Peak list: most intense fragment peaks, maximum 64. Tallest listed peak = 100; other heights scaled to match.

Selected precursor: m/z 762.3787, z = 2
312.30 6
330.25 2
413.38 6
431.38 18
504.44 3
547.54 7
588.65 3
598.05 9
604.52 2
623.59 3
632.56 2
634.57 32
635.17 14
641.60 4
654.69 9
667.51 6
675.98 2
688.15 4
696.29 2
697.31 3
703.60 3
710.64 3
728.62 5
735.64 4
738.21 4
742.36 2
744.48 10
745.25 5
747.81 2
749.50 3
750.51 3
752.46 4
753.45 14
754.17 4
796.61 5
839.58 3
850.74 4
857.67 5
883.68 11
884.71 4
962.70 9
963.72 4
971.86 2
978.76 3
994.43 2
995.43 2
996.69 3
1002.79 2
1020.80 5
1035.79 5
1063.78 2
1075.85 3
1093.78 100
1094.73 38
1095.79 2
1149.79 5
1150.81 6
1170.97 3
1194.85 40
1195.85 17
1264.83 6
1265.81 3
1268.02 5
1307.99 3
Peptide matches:
* DTITPLSEYEDKL [0.99]
Modifications: none | Calculated mass: 1522.7403 Da | Precursor mass error: +1.7 ppm
Fragment ions: b3-H2O = 312.30, b4-H2O = 413.38, b4 = 431.38, y4 = 504.44, y9^2 = 547.54, y10^2 = 598.05, b6-H2O = 623.59, b6 = 641.60, y11^2 = 654.69, y5 = 667.51, b7-H2O = 710.64, b7 = 728.62, parent-H2O^2 = 753.45, y6 = 796.61, b8-H2O = 839.58, b8 = 857.67, y7 = 883.68, y7 M+1 = 884.71, y8-H2O = 978.76, y8 = 996.69, b9-H2O = 1002.79, b9 = 1020.80, y9-H2O = 1075.85, y9 = 1093.78, y9 M+1 = 1094.73, b10 = 1149.79, y10 = 1194.85, y10 M+1 = 1195.85, b11 = 1264.83, b11 M+1 = 1265.81, y11 = 1307.99

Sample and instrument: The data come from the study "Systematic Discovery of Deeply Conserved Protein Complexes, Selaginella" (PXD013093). The sample was prepared from Selaginella moellendorffii. Sample details: run type: fraction series; material: green tissue; extract: native protein extract, size exclusion chromatography; fraction: SEC fraction 23. Digestion of the proteins employed trypsin. Data were collected on Orbitrap Fusion Lumos. Low-resolution MS/MS; allow 0.5 m/z on fragment masses.